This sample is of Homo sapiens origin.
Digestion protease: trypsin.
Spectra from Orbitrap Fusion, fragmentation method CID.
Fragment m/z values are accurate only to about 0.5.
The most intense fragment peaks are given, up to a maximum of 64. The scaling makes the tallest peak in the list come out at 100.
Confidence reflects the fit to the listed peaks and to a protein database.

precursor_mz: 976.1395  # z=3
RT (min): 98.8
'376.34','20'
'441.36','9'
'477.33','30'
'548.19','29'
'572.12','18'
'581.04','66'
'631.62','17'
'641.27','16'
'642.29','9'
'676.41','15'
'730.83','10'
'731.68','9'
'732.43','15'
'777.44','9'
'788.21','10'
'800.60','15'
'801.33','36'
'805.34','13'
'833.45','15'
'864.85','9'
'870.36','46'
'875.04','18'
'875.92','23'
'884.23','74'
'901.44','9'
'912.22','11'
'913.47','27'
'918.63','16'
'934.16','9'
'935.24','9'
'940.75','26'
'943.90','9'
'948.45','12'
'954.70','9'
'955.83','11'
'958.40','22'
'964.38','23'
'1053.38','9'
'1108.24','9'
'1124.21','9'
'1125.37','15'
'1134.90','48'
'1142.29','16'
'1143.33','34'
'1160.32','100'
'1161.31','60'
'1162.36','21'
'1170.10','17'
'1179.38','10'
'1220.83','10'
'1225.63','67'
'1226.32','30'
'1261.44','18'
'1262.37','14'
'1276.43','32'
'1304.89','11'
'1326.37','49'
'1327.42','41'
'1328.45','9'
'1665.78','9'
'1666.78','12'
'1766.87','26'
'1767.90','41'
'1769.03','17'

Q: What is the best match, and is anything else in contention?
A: [+42.0106]-M[+15.9949]EPATAPRPDMAPELTPEEEQATK[+229.1629] (confident, 98%)

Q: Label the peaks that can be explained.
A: 376.34 (y1), 477.33 (y2), 548.19 (y3), 676.41 (y4), 805.34 (y5), 1160.32 (y8), 581.04 (y8^2+), 1261.44 (y9), 801.33 (y12^2+), 1134.90 (y18^2+), 1170.10 (y19^2+), 1220.83 (y20^2+), 1304.89 (y22^2+), 870.36 (y22^3+), 912.22 (b8), 1326.37 (b12), 1665.78 (b15), 833.45 (b15^2+), 1766.87 (b16), 884.23 (b16^2+), 1225.63 (b22^2+), 1276.43 (b23^2+), 641.27 (b6-H2O), 875.04 (b16-H2O^2+), 642.29 (b6-H2O 13C), 1161.31 (y8 13C), 1262.37 (y9 13C), 1327.42 (b12 13C)

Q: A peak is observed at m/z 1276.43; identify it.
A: That peak, m/z 1276.43, is b23^2+: the first 23 residues (MEPATAPRPDMAPELTPEEEQAT), charge 2+.

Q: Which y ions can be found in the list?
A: y1, y2, y3, y4, y5, y8, y9, y12, y18, y19, y20 and y22.

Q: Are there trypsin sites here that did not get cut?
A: Count: 0.

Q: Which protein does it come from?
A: Tyrosine-protein phosphatase non-receptor type 9 (PTPN9, P43378), residues 1 to 24.